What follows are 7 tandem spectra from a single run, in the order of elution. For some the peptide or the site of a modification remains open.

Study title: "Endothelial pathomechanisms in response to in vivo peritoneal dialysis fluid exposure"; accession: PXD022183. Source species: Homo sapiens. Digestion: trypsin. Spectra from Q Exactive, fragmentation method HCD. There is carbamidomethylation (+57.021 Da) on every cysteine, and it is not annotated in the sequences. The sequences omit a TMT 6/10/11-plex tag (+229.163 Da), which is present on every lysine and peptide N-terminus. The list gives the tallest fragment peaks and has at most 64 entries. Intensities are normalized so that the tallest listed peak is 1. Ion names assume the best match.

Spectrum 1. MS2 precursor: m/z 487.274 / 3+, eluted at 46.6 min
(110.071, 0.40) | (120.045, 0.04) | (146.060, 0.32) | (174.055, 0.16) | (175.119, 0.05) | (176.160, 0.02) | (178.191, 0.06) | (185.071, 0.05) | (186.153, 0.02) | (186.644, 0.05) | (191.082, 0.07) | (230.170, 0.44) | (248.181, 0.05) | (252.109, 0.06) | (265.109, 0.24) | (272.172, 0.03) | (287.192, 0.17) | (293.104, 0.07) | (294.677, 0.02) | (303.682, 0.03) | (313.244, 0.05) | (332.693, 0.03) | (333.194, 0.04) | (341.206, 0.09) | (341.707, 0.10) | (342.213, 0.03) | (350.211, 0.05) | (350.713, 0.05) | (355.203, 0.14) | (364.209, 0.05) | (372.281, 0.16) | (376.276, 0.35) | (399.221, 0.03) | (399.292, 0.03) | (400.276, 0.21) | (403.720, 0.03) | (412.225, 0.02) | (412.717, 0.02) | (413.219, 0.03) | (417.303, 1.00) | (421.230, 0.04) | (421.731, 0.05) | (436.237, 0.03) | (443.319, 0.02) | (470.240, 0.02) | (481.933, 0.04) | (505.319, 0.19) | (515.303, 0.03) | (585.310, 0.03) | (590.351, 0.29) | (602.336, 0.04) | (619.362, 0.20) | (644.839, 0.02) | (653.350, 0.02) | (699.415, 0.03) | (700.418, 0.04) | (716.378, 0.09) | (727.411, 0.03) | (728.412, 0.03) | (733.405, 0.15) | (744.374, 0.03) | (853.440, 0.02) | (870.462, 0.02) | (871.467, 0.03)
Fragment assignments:
y1	376.28
y2	505.32
y3	619.36
y4	733.41
y5	870.46
b1	287.19
b2	400.28
b3	590.35
b4	727.41
b4++	364.21
b5++	421.23
y3-NH3	602.34
y4-NH3	716.38
y5-NH3	853.44
b4-H2O++	355.20
b5-H2O++	412.23
b5-NH3++	412.72
a2	372.28
a4	699.42
int. HN	252.11
immonium H	110.07
whole tag	230.17
Likeliest peptide: GIW[Trp->Kynurenin]HNNEK (confidence 0.90)
Formula: C59[13C]8H104N16[15N]2O18
Share of listed intensity explained: 49%
Cleavages seen: 7 of 7

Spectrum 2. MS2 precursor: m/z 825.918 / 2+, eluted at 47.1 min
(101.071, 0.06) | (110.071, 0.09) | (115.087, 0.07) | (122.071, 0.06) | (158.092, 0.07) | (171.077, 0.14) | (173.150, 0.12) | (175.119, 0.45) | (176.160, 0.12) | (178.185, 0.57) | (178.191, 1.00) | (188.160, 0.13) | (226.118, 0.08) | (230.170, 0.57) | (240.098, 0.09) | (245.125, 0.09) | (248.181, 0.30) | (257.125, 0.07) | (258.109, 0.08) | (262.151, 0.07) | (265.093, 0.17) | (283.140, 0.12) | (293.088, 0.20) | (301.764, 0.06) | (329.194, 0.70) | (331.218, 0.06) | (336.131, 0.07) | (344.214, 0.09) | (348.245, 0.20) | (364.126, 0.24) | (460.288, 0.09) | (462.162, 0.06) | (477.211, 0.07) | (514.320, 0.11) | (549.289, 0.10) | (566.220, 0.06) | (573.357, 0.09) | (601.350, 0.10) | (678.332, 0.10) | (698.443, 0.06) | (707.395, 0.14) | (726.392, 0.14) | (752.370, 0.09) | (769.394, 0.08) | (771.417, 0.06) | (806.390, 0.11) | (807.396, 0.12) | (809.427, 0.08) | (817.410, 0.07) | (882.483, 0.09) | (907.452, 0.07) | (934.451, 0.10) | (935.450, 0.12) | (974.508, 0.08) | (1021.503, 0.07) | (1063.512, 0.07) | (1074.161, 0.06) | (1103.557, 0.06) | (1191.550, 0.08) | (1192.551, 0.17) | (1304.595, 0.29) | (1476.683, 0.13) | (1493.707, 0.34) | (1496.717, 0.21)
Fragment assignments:
y1	175.12
y2	262.15
y4	460.29
b1	331.22
b2	549.29
b3	678.33
b4	806.39
b5	934.45
b7	1191.55
y1-NH3	158.09
y2-NH3	245.13
parent-NH3++	817.41
immonium Q	101.07
whole tag	230.17
Likeliest peptide: TW[Dioxidation]EQQQEVVSR (confidence 0.40)

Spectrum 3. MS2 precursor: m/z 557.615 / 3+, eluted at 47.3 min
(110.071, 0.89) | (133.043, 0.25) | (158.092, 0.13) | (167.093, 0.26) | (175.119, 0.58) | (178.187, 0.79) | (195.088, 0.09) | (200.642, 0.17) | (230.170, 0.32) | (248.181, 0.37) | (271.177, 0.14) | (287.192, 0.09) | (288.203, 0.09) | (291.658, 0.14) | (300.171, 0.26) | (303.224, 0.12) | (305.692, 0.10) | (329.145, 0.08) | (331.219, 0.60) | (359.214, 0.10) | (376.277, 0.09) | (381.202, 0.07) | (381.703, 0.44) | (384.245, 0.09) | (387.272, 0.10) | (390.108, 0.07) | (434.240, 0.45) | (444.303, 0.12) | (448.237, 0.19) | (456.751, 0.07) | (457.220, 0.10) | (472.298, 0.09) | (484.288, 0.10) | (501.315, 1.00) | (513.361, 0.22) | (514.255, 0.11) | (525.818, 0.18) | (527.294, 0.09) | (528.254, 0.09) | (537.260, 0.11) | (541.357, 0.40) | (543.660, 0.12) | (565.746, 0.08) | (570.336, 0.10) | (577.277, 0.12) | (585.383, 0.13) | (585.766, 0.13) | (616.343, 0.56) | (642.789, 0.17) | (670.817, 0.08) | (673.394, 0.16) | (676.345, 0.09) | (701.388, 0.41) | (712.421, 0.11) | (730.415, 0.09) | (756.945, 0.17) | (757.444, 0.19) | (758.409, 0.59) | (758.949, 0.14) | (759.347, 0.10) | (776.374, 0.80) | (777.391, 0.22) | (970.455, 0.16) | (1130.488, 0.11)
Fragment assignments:
y1	175.12
y2	288.20
y3	387.27
y4	501.32
y5	616.34
y6	776.37
y7++	457.22
y8	970.46
y9	1130.49
y9++	565.75
y11++	670.82
b1	331.22
b3	541.36
b4	701.39
b5	758.41
b6++	448.24
b7++	528.25
b8++	585.77
b9++	642.79
y1-NH3	158.09
y2-NH3	271.18
y4-NH3	484.29
y6-NH3	759.35
a1	303.22
a3	513.36
a4	673.39
a5	730.42
int. GH-CO	167.09
int. GH	195.09
int. N[Deamidated]NV	329.15
int. CN[Deamidated]N	390.11
immonium H	110.07
immonium C(cam)	133.04
whole tag	230.17
Likeliest peptide: TPLCGHCN[Deamidated]NVIR (confidence 0.99)
Formula: C66[13C]4H116N21[15N]O21S2
Share of listed intensity explained: 64%
Cleavages seen: 10 of 11

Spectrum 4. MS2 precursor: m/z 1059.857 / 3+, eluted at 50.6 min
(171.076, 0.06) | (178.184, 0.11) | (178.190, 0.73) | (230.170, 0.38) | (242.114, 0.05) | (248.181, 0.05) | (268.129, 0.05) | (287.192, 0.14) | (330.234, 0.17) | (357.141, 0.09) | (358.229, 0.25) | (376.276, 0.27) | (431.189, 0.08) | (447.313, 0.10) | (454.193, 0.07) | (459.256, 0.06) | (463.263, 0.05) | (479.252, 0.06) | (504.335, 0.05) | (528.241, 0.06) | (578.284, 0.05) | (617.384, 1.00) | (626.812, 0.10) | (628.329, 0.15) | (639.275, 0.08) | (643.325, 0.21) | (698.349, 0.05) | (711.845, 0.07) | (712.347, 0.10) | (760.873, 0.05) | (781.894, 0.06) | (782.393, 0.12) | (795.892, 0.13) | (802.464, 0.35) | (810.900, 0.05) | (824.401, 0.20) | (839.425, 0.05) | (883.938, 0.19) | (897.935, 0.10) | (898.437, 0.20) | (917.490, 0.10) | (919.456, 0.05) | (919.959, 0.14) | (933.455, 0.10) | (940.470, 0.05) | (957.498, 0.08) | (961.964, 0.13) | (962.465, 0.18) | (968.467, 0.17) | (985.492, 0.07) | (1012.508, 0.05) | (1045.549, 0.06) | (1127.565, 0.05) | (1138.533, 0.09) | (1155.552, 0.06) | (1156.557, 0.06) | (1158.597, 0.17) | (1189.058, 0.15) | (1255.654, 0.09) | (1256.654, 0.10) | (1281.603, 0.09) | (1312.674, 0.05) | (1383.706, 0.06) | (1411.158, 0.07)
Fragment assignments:
y1	376.28
y2	447.31
y3	504.34
y4	617.38
y6	802.46
y7	917.49
y9	1045.55
y10	1158.60
y11	1255.65
y11++	628.33
y12	1312.67
y13	1383.71
b1	287.19
b2	358.23
b5	643.33
b8	985.49
b10	1155.55
b10++	578.28
b11++	626.81
b13++	711.85
b15++	795.89
b16++	824.40
b17++	897.94
b18++	933.46
b19++	961.96
b6-NH3	782.39
b7-NH3	839.43
b8-NH3	968.47
b10-NH3	1138.53
a2	330.23
a8	957.50
a10	1127.57
int. P[Oxidation]G	171.08
int. QP[Oxidation]	242.11
int. P[Oxidation]GP	268.13
int. AP[Oxidation]GD	357.14
int. PP[Oxidation]GAD	454.19
whole tag	230.17
b13++ M+1	712.35
b17++ M+1	898.44
b19++ M+1	962.47
b10 M+1	1156.56
y11 M+1	1256.65
Likeliest peptide: GAP[Oxidation]GDRGEP[Oxidation]GPP[Oxidation]GPAGFAGPP[Oxidation]GADGQP[Oxidation]GAK (confidence 0.70)

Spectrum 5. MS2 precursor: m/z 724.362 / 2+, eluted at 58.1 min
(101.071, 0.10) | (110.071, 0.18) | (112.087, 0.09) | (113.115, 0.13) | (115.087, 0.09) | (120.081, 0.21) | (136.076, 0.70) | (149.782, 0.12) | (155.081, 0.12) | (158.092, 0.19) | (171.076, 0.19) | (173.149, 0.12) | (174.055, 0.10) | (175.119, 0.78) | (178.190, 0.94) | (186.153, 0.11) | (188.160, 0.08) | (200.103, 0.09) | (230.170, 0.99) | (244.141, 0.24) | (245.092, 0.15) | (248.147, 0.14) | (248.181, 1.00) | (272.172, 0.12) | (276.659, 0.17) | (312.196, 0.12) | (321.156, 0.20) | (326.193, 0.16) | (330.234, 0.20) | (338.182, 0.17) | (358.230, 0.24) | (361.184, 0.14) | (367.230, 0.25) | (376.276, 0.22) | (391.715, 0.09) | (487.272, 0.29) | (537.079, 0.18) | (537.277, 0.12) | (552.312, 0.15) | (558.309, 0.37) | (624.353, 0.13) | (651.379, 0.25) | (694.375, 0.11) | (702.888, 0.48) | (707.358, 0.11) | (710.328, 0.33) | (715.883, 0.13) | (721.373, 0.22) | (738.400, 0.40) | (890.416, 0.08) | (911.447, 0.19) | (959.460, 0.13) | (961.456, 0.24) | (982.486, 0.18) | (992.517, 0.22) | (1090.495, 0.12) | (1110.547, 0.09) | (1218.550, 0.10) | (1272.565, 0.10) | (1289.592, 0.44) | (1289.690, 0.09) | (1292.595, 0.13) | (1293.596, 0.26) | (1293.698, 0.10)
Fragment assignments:
y1	175.12
y2	338.18
y4	537.28
y6	890.42
y7	961.46
y8	1090.50
b1	358.23
b2	487.27
b3	558.31
b4	721.37
b5	911.45
b6	982.49
b7	1110.55
y1-NH3	158.09
y2-NH3	321.16
y5-NH3	710.33
a1	330.23
immonium Q	101.07
immonium R-NH3	112.09
immonium Y	136.08
whole tag	230.17
Likeliest peptide: QEAYW[Trp->Kynurenin]AQYR (confidence 0.90)
Formula: C63[13C]4H95N16[15N]O19
Share of listed intensity explained: 40%
Cleavages seen: 8 of 8

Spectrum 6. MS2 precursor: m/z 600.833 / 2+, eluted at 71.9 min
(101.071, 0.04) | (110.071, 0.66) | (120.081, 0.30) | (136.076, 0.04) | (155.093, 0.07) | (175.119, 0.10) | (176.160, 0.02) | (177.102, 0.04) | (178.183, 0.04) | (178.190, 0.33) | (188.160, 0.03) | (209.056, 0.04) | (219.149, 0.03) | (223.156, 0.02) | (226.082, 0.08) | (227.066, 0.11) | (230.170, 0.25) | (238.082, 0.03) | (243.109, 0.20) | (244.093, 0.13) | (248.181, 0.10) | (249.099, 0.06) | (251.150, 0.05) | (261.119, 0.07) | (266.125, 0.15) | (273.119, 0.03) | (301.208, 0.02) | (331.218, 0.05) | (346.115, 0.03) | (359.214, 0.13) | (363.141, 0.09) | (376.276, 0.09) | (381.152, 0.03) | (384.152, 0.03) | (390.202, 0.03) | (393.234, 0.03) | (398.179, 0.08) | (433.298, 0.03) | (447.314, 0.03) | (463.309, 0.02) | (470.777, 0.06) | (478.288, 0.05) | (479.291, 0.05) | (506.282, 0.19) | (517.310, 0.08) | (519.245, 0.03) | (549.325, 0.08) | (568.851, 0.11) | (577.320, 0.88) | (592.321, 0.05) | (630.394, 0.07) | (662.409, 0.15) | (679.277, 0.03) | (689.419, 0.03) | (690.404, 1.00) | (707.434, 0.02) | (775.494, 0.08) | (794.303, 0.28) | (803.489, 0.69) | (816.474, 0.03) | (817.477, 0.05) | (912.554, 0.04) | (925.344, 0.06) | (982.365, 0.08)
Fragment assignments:
y2	261.12
y3	398.18
b1	359.21
b2	506.28
b3	577.32
b4	690.40
b5	803.49
b6++	470.78
y2-H2O	243.11
y2-NH3	244.09
y3-NH3	381.15
a1	331.22
a2	478.29
a3	549.33
a4	662.41
a5	775.49
parent-NH3++	592.32
int. LH-CO	223.16
int. LH	251.15
int. HQ	266.13
immonium Q	101.07
immonium H	110.07
immonium F	120.08
whole tag	230.17
Likeliest peptide: EFAILHQN (confidence 0.98)
Formula: C52[13C]4H86N13[15N]O15
Share of listed intensity explained: 68%
Cleavages seen: 6 of 7

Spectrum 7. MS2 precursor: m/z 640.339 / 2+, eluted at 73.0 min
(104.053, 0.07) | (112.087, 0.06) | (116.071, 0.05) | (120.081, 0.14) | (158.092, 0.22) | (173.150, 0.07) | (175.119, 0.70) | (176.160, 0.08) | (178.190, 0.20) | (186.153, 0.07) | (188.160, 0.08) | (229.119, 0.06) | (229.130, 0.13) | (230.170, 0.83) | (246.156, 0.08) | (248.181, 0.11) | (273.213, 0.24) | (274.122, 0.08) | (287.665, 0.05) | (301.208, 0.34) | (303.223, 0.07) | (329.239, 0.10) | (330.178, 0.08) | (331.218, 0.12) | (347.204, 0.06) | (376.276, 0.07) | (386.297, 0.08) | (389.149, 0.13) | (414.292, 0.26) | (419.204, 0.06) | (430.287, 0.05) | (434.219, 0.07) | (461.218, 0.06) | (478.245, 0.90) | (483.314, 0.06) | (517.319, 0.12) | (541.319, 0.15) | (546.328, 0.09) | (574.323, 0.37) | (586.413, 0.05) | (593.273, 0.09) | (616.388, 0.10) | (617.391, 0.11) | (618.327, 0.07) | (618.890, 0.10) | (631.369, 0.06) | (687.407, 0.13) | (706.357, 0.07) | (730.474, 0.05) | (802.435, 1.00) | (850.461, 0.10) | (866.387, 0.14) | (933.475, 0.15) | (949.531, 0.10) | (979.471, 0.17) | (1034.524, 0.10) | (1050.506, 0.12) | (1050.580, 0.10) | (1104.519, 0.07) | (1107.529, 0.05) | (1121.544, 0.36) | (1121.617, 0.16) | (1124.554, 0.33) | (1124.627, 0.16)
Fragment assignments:
y1	175.12
y2	246.16
y3	347.20
y4	478.25
y5	593.27
y6	706.36
y7	866.39
y8	979.47
b1	301.21
b2	414.29
b3	574.32
b4	687.41
b5	802.44
b6	933.48
b7	1034.52
y1-NH3	158.09
y2-NH3	229.13
y3-NH3	330.18
y4-NH3	461.22
a1	273.21
a2	386.30
a3	546.33
int. LD	229.12
int. LC	274.12
int. CLD	389.15
immonium M	104.05
immonium R-NH3	112.09
whole tag	230.17
Likeliest peptide: ALCLDMTAR (confidence 0.99)
Formula: C50[13C]4H95N14[15N]O16S2
Share of listed intensity explained: 64%
Cleavages seen: 8 of 8